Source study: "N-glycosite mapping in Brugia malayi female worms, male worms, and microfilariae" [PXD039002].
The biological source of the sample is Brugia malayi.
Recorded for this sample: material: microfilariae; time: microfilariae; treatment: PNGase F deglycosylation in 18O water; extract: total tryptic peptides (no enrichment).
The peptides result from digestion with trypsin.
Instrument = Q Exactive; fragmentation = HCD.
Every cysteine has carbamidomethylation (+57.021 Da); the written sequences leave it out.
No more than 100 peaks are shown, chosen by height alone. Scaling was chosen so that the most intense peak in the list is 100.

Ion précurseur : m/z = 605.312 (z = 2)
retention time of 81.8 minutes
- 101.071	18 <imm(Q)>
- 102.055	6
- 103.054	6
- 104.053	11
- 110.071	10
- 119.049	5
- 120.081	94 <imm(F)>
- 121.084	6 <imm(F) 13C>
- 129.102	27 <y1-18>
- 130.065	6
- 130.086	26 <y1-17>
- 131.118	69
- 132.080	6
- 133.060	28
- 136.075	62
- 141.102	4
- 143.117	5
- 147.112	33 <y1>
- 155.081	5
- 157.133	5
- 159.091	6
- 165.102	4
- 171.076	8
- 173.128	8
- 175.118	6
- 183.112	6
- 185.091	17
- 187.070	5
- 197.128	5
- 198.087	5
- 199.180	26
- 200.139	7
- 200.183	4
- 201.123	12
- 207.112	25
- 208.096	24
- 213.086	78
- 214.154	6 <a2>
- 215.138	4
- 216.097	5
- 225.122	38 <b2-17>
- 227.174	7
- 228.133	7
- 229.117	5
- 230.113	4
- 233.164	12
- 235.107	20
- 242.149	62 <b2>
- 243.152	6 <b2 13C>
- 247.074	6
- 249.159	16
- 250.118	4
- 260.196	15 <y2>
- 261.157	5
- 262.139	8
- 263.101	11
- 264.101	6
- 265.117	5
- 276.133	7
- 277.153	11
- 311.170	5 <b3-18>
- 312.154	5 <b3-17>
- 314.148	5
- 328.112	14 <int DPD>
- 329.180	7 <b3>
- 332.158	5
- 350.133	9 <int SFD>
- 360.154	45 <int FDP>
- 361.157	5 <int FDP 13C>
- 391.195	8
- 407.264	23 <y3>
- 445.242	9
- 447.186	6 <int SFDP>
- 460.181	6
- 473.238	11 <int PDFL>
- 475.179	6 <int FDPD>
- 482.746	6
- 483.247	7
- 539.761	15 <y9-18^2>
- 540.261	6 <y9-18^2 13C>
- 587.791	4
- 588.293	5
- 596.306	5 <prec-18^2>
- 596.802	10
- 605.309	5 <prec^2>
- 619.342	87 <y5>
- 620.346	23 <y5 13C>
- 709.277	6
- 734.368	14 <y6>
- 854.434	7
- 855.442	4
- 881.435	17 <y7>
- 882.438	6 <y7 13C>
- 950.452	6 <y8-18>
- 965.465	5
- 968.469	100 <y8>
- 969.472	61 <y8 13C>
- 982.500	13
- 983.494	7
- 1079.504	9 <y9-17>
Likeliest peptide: LQSFDPDFLK
Probability: 0.99
Alternatives: nothing close
PTMs: none
Matched intensity: 53%
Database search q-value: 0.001
Protein's organism: Brugia malayi
Stretches of unproven order: L1-Q2, P6-D7